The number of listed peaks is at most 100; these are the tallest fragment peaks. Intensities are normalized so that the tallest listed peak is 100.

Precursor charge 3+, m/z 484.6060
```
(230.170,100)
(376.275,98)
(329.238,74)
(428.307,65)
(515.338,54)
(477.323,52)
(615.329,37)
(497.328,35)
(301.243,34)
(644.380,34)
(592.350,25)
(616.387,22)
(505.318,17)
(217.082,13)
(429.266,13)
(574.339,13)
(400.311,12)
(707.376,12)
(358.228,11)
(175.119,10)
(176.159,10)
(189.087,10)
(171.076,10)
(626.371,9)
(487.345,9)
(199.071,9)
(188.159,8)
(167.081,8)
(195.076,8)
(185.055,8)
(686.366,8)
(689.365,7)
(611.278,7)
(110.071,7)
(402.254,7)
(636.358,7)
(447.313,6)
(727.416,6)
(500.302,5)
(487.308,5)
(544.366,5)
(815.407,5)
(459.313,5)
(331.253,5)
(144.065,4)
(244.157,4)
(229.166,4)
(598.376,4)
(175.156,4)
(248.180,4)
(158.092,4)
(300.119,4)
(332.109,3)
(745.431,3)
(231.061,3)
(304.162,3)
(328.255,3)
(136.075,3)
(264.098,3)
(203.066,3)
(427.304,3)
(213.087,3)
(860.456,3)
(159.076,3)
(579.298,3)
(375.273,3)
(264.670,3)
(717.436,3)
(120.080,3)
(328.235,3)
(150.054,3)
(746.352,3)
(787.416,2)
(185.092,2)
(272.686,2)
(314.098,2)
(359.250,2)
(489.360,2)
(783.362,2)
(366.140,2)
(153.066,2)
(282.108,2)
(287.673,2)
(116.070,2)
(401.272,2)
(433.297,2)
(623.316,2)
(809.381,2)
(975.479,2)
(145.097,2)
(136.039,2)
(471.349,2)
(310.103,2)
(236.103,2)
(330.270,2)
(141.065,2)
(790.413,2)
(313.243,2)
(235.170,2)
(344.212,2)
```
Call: (tmt)-VVSETN(deam)DTK(tmt)
Match confidence: firm
Modifications: a TMT 6/10/11-plex tag on the N-terminus, deamidation on N6 and a TMT 6/10/11-plex tag on K9; Calculated monoisotopic mass: 1450.7921 Da; Error: +2.8 ppm; Matched intensity: 69%; Source protein: Keratin, type I cytoskeletal 18 (KRT18, P05783); Precursor neutral mass: 1450.796 Da; Residues the ladder does not order: none
Peak labels:
  230.17 tag ion
  376.28 y1
  329.24 b1
  428.31 b2
  515.34 b3
  477.32 y2
  497.33 b3-H2O
  301.24 a1
  644.38 b4
  592.35 y3
  616.39 a4
  217.08 internal SE
  574.34 y3-H2O
  400.31 a2
  707.38 y4
  189.09 internal SE-CO
  626.37 b4-H2O
  487.35 a3
  199.07 internal SE-H2O
  689.37 y4-H2O
  727.42 b5-H2O
  459.31 y2-H2O
  332.11 internal TN(deam)D
  745.43 b5
  231.06 internal N(deam)D
  203.07 internal N(deam)D-CO
  860.46 b6
  717.44 a5
  314.10 internal TN(deam)D-H2O
  359.25 y1-NH3
  287.67 y3-H2O 2+
  975.48 b7
  790.41 y5-H2O

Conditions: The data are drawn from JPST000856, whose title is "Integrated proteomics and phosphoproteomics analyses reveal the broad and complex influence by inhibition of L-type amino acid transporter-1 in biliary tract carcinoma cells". Sample origin: Homo sapiens. Experimental condition: strain: KKU-213; material: biliary tract cancer cells; extract: whole proteome. The proteins were cleaved with trypsin. Source instrument: Q Exactive.